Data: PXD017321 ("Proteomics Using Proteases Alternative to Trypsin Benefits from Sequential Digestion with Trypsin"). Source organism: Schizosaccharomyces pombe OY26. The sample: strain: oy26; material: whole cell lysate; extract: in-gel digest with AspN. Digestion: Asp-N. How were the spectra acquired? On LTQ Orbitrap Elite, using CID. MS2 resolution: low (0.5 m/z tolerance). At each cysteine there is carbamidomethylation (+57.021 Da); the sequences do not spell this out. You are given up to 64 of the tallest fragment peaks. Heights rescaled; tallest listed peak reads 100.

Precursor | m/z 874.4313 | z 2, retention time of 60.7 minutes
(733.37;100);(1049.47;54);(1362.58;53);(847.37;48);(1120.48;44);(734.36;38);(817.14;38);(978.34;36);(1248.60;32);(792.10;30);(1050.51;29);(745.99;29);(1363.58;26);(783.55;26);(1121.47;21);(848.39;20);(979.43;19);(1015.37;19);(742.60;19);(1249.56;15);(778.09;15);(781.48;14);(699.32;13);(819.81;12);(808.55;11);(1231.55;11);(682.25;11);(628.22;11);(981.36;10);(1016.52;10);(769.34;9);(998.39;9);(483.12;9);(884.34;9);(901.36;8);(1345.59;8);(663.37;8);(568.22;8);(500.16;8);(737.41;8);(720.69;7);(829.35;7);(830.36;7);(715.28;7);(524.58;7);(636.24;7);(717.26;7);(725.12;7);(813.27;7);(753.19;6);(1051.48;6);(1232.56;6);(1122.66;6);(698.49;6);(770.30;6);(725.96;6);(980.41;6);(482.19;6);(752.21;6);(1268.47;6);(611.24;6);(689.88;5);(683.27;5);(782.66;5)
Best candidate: DAAKNQAAMNPRNTVF
Probability: 99%
Modifications: none
Molecular formula: C73H118N24O24S
Monoisotopic mass: 1746.8472 Da
Mass error: +0.5 ppm
Bond coverage: 12 of 15
Taxon: Schizosaccharomyces pombe
Explained peaks:
(733.37;100) <y6>;(1049.47;54) <y9>;(1362.58;53) <y12>;(847.37;48) <y7>;(1120.48;44) <y10>;(734.36;38) <y6 isotope>;(817.14;38) <y15++>;(978.34;36) <y8>;(1248.60;32) <y11>;(792.10;30) <n/a>;(1050.51;29) <y9 isotope>;(745.99;29) <y13++>;(1363.58;26) <y12 isotope>;(783.55;26) <n/a>;(1121.47;21) <y10 isotope>;(848.39;20) <y7 isotope>;(979.43;19) <y8 isotope>;(1015.37;19) <b10>;(742.60;19) <n/a>;(1249.56;15) <y11 isotope>;(778.09;15) <n/a>;(781.48;14) <y14++>;(699.32;13) <b7>;(819.81;12) <n/a>;(808.55;11) <n/a>;(1231.55;11) <y11-NH3>;(682.25;11) <b7-NH3>;(628.22;11) <b6>;(981.36;10) <n/a>;(1016.52;10) <b10 isotope>;(769.34;9) <n/a>;(998.39;9) <b10-NH3>;(483.12;9) <b5-NH3>;(884.34;9) <b9-NH3>;(901.36;8) <b9>;(1345.59;8) <y12-NH3>;(663.37;8) <n/a>;(568.22;8) <n/a>;(500.16;8) <b5>;(737.41;8) <n/a>;(720.69;7) <n/a>;(829.35;7) <y7-H2O>;(830.36;7) <n/a>;(715.28;7) <y6-H2O>;(524.58;7) <n/a>;(636.24;7) <y5>;(717.26;7) <n/a>;(725.12;7) <n/a>;(813.27;7) <n/a>;(753.19;6) <b8-NH3>;(1051.48;6) <n/a>;(1232.56;6) <y11-NH3 isotope>;(1122.66;6) <n/a>;(698.49;6) <n/a>;(770.30;6) <b8>;(725.96;6) <n/a>;(980.41;6) <n/a>;(482.19;6) <b5-H2O>;(752.21;6) <b8-H2O>;(1268.47;6) <b12>;(611.24;6) <b6-NH3>;(689.88;5) <n/a>;(683.27;5) <b7-NH3 isotope>;(782.66;5) <n/a>